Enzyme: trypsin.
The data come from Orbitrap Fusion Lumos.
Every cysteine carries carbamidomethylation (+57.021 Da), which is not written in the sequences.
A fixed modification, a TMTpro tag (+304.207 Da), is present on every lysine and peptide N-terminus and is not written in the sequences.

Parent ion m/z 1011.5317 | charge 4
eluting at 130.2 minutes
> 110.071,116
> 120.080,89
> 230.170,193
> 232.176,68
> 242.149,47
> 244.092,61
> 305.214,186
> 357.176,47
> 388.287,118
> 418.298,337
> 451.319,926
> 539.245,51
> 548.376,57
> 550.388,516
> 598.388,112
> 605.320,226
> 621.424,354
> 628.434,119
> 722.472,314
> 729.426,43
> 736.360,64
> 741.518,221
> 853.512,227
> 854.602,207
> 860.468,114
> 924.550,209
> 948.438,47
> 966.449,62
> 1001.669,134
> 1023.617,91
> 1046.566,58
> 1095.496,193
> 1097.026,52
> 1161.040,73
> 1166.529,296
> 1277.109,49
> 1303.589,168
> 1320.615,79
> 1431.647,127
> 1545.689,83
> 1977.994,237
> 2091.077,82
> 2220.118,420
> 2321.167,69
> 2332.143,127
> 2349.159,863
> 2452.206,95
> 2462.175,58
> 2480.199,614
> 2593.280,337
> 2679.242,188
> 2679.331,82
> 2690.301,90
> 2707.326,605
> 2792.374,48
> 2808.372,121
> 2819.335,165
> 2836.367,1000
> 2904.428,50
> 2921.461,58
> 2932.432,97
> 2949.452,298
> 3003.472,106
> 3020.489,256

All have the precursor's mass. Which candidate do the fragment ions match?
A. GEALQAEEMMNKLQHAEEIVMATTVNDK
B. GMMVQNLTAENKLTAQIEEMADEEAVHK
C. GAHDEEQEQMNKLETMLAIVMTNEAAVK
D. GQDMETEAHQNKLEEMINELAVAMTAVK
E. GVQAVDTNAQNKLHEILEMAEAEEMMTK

It's D: GQDMETEAHQNKLEEMINELAVAMTAVK. Totals of matched b and y ions: 1 for A, 1 for B, 6 for C, 25 for D and 1 for E.

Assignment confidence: 0.99
Peak identities:
  110.071 immonium H
  242.149 internal AVA
  244.092 internal QD
  305.214 tag ion
  357.176 internal INE
  451.319 y1
  550.388 y2
  605.320 b3
  621.424 y3
  722.472 y4
  736.360 b4
  853.512 y5
  924.550 y6
  948.438 b6-H2O
  966.449 b6
  1023.617 y7
  1095.496 b7
  1166.529 b8
  1303.589 b9
  1431.647 b10
  1545.689 b11
  1977.994 b12
  2091.077 b13
  2220.118 b14
  2321.167 a15
  2332.143 b15-NH3
  2349.159 b15
  2452.206 a16
  2462.175 b16-H2O
  2480.199 b16
  2593.280 b17
  2679.331 a18
  2690.301 b18-NH3
  2707.326 b18
  2808.372 a19
  2819.335 b19-NH3
  2836.367 b19
  2921.461 a20
  2932.432 b20-NH3
  2949.452 b20
  3003.472 b21-NH3
  3020.489 b21